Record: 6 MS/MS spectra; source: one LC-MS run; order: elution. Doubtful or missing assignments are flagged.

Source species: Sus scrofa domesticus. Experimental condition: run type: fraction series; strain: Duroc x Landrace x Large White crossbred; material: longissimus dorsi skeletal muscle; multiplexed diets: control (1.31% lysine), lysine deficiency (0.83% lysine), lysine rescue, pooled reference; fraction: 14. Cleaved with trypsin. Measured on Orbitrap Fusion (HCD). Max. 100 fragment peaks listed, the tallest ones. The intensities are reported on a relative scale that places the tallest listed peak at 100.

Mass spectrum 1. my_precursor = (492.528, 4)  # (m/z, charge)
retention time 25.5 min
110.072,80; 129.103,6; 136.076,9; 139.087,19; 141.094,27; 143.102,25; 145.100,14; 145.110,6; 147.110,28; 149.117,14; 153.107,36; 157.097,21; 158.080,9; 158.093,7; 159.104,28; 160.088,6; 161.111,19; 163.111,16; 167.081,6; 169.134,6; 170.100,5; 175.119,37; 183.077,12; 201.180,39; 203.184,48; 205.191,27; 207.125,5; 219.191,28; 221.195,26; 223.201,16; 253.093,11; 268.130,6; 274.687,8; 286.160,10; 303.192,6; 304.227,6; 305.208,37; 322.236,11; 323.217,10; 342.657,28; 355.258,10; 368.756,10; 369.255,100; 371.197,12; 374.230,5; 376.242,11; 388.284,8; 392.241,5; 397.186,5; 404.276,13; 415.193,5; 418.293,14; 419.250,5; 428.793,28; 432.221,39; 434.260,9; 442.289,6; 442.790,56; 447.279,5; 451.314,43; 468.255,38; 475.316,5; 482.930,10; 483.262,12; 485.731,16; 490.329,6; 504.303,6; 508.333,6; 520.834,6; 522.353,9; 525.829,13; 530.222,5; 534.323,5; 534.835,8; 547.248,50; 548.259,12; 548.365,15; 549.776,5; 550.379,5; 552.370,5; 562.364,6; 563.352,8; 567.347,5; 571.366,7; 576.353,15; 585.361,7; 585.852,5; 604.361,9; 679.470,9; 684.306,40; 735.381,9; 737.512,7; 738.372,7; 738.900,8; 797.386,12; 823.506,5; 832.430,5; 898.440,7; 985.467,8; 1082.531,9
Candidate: (itraq8)-K(itraq8)FPSTLHDQER at M+1
Assignment confidence: 99%
Other contenders: nothing close
Peaks accounted for:
175.119	y1
432.221	y3
547.248	y4
684.306	y5
342.657	y5^2
797.386	y6
898.440	y7
985.467	y8
1082.531	y9
737.512	b1
369.255	b1^2
442.790	b2^2
534.835	b4^2
585.361	b5^2
158.093	y1-NH3
415.193	y3-NH3
530.222	y4-NH3
525.829	b4-H2O^2
576.353	b5-H2O^2
110.072	imm H

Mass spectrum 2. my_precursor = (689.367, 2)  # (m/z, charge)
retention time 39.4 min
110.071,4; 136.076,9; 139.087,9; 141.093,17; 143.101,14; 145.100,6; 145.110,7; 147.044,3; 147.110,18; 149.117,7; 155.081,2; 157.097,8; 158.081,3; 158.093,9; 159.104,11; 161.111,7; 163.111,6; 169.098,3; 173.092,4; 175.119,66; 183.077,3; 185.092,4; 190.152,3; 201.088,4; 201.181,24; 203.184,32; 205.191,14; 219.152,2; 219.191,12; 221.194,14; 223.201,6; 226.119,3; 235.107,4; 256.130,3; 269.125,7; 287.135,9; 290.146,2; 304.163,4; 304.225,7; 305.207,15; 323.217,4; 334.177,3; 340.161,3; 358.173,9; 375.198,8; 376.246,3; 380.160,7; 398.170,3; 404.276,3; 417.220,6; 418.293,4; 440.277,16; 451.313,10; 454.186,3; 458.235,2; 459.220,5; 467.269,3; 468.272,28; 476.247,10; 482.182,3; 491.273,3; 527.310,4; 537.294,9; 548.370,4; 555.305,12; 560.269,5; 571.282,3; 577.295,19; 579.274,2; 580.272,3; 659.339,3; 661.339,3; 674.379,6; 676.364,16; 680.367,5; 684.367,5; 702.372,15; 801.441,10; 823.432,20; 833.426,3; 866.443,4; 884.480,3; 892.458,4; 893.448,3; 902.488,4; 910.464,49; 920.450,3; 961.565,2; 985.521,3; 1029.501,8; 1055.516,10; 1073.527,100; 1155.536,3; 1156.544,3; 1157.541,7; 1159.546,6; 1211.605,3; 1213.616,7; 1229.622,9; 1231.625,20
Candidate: (itraq8)-YSFVTTAER
Assignment confidence: 99%
Other contenders: nothing close
Peaks accounted for:
175.119	y1
304.163	y2
375.198	y3
476.247	y4
577.295	y5
676.364	y6
823.432	y7
910.464	y8
468.272	b1
555.305	b2
702.372	b3
801.441	b4
902.488	b5
158.093	y1-NH3
287.135	y2-NH3
358.173	y3-NH3
458.235	y4-H2O
459.220	y4-NH3
560.269	y5-NH3
659.339	y6-NH3
892.458	y8-H2O
893.448	y8-NH3
537.294	b2-H2O
684.367	b3-H2O
884.480	b5-H2O
985.521	b6-H2O
440.277	a1
527.310	a2
674.379	a3
680.367	p-H2O^2
155.081	int(TA-H2O)
173.092	int(TA)
183.077	int(AE-H2O)
201.088	int(AE)
235.107	int(SF)
334.177	int(SFV)
136.076	imm Y

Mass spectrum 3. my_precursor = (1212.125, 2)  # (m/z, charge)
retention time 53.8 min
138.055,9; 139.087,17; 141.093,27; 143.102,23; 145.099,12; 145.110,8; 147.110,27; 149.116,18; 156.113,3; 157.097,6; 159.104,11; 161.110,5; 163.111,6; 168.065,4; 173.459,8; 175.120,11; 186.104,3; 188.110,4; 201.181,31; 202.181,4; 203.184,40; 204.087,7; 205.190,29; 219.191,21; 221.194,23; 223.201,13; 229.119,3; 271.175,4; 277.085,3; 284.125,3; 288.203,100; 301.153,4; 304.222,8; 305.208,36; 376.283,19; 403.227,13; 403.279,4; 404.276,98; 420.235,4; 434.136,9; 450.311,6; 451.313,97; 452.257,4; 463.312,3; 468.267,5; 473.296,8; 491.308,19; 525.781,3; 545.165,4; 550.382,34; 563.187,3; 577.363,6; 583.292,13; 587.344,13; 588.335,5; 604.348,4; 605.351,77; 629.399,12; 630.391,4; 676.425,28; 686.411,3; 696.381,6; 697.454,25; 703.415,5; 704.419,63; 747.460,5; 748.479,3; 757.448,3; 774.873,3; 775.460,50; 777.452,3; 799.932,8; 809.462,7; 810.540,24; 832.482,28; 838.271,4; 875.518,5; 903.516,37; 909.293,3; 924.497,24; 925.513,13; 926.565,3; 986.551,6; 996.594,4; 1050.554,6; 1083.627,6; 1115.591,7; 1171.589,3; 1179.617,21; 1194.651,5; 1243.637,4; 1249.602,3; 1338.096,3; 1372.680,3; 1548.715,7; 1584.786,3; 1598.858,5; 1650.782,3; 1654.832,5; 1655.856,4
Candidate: (itraq8)-VSNVAGAM(ox)EC(cam)SADLFVK(itraq8) at M+1
Assignment confidence: 99%
Other contenders: nothing close
Peaks accounted for:
451.313	y1
550.382	y2
697.454	y3
810.540	y4
996.594	y6
1083.627	y7
1243.637	y8
1372.680	y9
404.276	b1
491.308	b2
605.351	b3
704.419	b4
775.460	b5
832.482	b6
903.516	b7
1050.554	b8
1654.832	y13-CH4SO
473.296	b2-H2O
587.344	b3-H2O
588.335	b3-NH3
686.411	b4-H2O
757.448	b5-H2O
986.551	b8-CH4SO
1115.591	b9-CH4SO
1548.715	b13-CH4SO
376.283	a1
463.312	a2
577.363	a3
676.425	a4
747.460	a5
875.518	a7
1179.617	p-CH4SO^2
277.085	int(M(ox)E)
305.208	tag ion

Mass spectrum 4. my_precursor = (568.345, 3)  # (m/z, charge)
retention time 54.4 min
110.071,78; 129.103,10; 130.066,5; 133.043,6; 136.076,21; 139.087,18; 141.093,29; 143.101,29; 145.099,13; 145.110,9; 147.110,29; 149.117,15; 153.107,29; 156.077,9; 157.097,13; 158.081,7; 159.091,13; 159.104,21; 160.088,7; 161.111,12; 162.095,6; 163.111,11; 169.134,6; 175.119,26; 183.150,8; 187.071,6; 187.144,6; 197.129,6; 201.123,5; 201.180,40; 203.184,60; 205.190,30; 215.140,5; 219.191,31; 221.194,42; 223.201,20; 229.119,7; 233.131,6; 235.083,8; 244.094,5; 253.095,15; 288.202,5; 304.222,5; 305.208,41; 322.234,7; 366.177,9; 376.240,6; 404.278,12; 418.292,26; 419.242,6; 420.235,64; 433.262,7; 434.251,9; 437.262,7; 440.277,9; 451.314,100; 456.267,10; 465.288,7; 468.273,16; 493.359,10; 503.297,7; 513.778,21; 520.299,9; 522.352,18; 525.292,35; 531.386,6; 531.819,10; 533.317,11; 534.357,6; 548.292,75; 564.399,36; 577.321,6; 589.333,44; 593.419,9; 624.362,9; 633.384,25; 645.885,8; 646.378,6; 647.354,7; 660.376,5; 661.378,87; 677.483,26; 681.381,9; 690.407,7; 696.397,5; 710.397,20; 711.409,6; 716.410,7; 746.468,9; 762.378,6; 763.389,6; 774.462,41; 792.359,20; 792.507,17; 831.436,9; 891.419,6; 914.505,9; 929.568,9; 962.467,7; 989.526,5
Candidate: (itraq8)-DQLIHN(deam)LLK(itraq8)
Assignment confidence: 99%
Other contenders: nothing close
Peaks accounted for:
451.314	y1
564.399	y2
677.483	y3
792.507	y4
929.568	y5
465.288	y5^2
420.235	b1
548.292	b2
661.378	b3
774.462	b4
456.267	b5^2
513.778	b6^2
520.299	a2
633.384	a3
746.468	a4
366.177	int(IHN(deam))
110.071	imm H

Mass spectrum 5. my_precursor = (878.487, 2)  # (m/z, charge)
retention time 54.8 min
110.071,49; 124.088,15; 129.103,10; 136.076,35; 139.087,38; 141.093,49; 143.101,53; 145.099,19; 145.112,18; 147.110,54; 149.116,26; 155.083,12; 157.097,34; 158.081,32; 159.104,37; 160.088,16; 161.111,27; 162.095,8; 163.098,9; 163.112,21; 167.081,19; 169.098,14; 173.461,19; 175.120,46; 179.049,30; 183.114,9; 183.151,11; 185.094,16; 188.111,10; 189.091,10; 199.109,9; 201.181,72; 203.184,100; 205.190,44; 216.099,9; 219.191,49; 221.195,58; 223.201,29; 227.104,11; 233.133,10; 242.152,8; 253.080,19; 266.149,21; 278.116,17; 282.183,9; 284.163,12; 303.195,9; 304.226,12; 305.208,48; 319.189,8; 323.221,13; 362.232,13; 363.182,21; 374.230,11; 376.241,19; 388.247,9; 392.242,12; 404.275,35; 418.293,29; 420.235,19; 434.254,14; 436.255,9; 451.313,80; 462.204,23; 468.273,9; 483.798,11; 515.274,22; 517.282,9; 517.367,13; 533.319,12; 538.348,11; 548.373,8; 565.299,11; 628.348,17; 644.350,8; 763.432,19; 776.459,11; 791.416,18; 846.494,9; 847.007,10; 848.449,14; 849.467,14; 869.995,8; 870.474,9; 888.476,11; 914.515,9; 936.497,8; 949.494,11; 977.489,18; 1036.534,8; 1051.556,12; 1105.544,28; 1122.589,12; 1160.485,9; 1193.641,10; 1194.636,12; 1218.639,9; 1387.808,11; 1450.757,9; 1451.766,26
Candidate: (itraq8)-LDE(-h2o)FGEQLSK(itraq8)
Assignment confidence: 35%
Other contenders: something else (65%)
Peaks accounted for:
451.313	y1
538.348	y2
418.293	b1
533.319	b2
644.350	b3
791.416	b4
848.449	b5
977.489	b6
1105.544	b7
1218.639	b8
305.208	tag ion

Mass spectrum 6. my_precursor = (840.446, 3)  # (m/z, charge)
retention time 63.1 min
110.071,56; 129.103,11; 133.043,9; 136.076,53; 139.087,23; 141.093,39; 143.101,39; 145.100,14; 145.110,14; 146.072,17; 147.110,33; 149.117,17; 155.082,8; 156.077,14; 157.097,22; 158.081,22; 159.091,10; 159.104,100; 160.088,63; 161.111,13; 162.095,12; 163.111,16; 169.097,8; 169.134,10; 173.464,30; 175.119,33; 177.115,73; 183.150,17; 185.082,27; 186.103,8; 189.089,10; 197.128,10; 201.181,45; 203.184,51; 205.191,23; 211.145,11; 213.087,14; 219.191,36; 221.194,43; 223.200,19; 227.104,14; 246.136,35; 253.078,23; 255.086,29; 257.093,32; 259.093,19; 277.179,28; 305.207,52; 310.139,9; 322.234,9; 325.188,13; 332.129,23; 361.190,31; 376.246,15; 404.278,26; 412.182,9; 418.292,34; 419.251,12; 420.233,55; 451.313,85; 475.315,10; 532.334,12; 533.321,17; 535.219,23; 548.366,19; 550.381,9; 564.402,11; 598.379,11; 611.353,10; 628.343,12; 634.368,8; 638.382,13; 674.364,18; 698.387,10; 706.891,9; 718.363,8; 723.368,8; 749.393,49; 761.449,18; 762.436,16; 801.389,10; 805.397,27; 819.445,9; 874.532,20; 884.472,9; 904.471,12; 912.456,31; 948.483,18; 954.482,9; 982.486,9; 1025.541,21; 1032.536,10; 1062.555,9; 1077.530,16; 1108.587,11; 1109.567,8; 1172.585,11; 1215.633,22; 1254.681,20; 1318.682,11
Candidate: unidentified